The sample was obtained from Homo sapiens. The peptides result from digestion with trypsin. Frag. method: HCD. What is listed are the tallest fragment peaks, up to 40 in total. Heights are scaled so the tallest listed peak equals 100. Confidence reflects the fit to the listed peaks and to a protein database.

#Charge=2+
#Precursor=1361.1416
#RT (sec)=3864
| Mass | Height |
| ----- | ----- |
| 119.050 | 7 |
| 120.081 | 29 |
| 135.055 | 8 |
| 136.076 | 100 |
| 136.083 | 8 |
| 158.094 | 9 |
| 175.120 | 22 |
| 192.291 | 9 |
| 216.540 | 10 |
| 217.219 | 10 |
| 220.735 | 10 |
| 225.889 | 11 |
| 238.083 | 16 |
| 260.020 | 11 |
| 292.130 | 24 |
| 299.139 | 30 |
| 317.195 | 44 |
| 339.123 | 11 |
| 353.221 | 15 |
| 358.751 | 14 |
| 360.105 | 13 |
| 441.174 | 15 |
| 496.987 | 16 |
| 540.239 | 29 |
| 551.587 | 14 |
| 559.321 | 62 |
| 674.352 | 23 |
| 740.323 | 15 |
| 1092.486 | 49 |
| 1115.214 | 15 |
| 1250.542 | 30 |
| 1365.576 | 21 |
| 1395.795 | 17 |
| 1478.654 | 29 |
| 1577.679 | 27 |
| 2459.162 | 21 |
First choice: YYQGSQGVIFVLDSASSEDDLEAAR picked at isotope +1
Probability: 90%
Other possibilities: n/a
Elemental formula: C118H178N30O44
Backbone bonds with an ion: 8 of 24
Precursor neutral mass: 2720.269 Da (M+1 peak)
Order taken from the database: Y1-V11, S14-A15, S16-D19, L21-E22
Fragment annotation: 175.120 -> y1, 317.195 -> y3, 559.321 -> y5, 674.352 -> y6, 1092.486 -> y10, 1250.542 -> y12, 1365.576 -> y13, 1478.654 -> y14, 158.094 -> y1-NH3, 299.139 -> a2, 292.130 -> int(YQ), 360.105 -> int(EDD), 120.081 -> immonium F, 136.076 -> immonium Y